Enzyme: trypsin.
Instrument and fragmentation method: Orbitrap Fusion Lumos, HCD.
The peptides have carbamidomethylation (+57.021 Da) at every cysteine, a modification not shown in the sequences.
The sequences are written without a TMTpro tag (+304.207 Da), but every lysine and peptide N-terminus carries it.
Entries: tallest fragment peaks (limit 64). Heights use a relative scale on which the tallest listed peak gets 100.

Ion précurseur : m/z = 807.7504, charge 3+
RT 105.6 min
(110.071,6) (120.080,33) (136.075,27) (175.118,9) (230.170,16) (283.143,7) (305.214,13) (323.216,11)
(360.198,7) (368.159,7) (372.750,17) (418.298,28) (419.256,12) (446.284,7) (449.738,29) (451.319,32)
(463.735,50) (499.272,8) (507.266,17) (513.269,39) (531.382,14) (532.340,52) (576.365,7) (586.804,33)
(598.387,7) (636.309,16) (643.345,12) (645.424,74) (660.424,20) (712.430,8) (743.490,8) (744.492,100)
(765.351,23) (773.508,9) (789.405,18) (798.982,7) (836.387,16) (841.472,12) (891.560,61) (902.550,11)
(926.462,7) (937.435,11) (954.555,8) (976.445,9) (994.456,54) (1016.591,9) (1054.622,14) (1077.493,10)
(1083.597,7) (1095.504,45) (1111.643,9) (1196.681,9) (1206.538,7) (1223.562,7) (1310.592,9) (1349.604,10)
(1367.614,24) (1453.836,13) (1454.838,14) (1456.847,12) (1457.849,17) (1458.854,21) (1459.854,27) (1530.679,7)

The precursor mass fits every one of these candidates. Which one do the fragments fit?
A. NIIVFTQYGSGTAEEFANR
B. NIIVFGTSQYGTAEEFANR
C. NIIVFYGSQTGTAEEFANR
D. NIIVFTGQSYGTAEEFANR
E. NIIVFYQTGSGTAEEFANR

The answer is C, NIIVFYGSQTGTAEEFANR.

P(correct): 0.99
Fragment assignments: y1 +R = 175.118, y3 +AN = 360.198, y4 +F = 507.266, y5 +E = 636.309, y6 +E = 765.351, y7 +A = 836.387, y8 +T = 937.435, y9 +G = 994.456, y10 +T = 1095.504, y11 +Q = 1223.562, y12 +S = 1310.592, y13 +G = 1367.614, y14 +Y = 1530.679, b1 +N = 419.256, b2 +I = 532.340, b3 +I = 645.424, b4 +V = 744.492, b5 +F = 891.560, b6 +Y = 1054.622, b7 +G = 1111.643, y9-18 = 976.445, y10-18 = 1077.493, y11-17 = 1206.538, y13-18 = 1349.604, int FYG = 368.159, imm F = 120.080, imm Y = 136.075, tag ion = 305.214